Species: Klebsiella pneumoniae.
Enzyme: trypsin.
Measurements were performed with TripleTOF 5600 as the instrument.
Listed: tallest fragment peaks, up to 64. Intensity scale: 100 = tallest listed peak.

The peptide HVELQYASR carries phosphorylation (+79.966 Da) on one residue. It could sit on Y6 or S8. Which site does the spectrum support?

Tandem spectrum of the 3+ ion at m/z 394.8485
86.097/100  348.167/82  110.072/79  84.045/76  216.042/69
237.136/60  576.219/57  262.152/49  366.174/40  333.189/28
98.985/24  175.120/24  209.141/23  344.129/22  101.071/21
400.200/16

Localized to Y6: HVELQY[+79.9663]ASR. Take y2 at 262.152 and y3 at 333.189: this evidence fits Y6 and not S8.

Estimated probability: 99%
Matched peaks: 175.120 [y1], 262.152 [y2], 333.189 [y3], 576.219 [y4], 237.136 [b2], 366.174 [b3], 344.129 [y5-NH3^2], 348.167 [b3-H2O], 209.141 [a2], 84.045 [Imm-E-H2O], 86.097 [Imm-L/I], 101.071 [Imm-Q], 110.072 [Imm-H], 216.042 [Imm-Y(ph)]